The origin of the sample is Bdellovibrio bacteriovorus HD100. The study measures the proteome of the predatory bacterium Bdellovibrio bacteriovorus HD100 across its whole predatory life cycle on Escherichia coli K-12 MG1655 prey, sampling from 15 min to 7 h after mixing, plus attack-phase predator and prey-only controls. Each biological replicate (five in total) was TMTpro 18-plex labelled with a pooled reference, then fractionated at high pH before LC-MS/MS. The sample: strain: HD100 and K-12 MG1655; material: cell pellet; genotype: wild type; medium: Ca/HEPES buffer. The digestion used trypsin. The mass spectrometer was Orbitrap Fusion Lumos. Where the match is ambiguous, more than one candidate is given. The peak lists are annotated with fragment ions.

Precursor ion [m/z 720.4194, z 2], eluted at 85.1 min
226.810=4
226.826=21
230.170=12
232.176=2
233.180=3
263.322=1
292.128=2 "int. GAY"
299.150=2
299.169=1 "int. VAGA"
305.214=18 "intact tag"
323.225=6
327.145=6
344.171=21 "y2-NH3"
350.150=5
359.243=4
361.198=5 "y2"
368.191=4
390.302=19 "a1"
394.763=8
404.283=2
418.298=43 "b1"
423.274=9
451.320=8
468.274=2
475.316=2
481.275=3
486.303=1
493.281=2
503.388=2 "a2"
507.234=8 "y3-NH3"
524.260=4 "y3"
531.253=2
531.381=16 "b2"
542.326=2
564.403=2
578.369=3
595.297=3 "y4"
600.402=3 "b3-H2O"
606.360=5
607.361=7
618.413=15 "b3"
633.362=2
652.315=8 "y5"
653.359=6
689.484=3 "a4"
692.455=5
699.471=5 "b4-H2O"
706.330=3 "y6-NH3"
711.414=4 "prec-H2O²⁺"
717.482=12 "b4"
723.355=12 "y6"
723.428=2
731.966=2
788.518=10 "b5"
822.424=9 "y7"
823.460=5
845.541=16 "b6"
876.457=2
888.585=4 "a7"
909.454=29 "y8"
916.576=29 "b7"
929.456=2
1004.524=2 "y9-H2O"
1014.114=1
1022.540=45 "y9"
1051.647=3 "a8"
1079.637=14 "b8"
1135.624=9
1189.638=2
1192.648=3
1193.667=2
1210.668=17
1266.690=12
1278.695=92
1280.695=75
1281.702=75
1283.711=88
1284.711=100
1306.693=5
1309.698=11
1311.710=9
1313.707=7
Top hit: [+304.2071]-LLSVAGAYWR
Probability: 0.99
Next best: nothing close
Modified residues: a TMTpro tag on the N-terminus; Molecular formula: C62[13C]7H107N15[15N]2O16; Monoisotopic mass: 1438.8257 Da; Mass error: -1.0 ppm; Backbone bonds with an ion: 8 of 9; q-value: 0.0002; Protein match: Threonine--tRNA ligase (thrS, Q6MML0); Protein's organism: Bdellovibrio bacteriovorus; Order not fixed by the main ion series: W9-R10